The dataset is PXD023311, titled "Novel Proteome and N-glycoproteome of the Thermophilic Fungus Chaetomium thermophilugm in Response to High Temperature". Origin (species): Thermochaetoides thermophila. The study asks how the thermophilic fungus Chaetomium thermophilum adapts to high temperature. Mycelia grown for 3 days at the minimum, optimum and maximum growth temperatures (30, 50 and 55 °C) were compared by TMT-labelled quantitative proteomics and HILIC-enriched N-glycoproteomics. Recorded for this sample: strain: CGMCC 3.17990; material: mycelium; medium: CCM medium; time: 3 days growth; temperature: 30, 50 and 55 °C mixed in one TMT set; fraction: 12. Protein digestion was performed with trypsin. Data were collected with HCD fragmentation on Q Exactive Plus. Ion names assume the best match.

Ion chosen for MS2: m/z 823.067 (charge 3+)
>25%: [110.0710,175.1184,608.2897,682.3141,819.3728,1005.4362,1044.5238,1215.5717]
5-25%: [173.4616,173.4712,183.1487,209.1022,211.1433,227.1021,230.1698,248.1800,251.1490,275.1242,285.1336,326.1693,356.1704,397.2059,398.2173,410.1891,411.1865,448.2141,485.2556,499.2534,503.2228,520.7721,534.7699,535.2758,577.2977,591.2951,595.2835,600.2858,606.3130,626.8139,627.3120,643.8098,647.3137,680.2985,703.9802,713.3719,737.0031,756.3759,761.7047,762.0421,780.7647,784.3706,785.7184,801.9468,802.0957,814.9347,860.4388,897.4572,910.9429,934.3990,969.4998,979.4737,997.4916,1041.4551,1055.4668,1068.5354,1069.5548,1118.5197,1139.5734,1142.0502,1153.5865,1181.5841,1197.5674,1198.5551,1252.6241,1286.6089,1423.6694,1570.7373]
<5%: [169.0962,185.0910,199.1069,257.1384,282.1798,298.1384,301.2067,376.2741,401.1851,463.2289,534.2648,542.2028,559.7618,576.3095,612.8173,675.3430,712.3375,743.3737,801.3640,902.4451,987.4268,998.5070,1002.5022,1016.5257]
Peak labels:
175.12  y1
448.21  y4
595.28  y5
682.31  y6
819.37  y7
410.19  y7^2+
934.40  y8
1005.44  y9
503.22  y9^2+
1118.52  y10
559.76  y10^2+
1215.57  y11
608.29  y11^2+
1286.61  y12
643.81  y12^2+
1423.67  y13
712.34  y13^2+
1570.74  y14
910.94  y16^2+
979.47  y17^2+
1142.05  y20^2+
761.70  y20^3+
185.09  b2
411.19  b4
647.31  b6
784.37  b7
897.46  b8
1044.52  b9
1181.58  b10
591.30  b10^2+
1252.62  b11
626.81  b11^2+
675.34  b12^2+
801.36  y7-H2O
401.19  y7-H2O^2+
987.43  y9-H2O
1197.57  y11-H2O
1198.56  y11-NH3
756.38  a7
1016.53  a9
1153.59  a10
169.10  internal-AP
183.15  internal-PI-CO
199.11  internal-PE-CO
209.10  internal-HA
211.14  internal-PI
227.10  internal-PE
251.15  internal-HL
257.14  internal-FH-CO
275.12  internal-HH
282.18  internal-API
285.13  internal-FH
298.14  internal-APE
326.17  internal-PEV
356.17  internal-FHA
397.21  internal-APEV
398.22  internal-HLF
463.23  internal-PEVH
534.26  internal-PIADH
535.28  internal-HHLF
600.29  internal-PEVHH
713.37  internal-PEVHHL
110.07  imm(H)
627.31  b11^2+ M+1
762.04  y20^3+ M+1
Likeliest peptide: (ac)-AAPEVHHLFHAPIADHSFSADR, 0.99
Formula: C111H159N33O32; Monoisotopic mass: 2466.1829 Da; Intensity explained: 75%; Bond coverage: 17 of 21; Protein: Actin-related protein 2/3 complex subunit (CTHT_0054040, G0SBL8); Residues: 2-23; Organism: Chaetomium thermophilum; Measured neutral mass: 2466.179 Da; Stretches of unproven order: A1-A2, P3-E4, S19-D21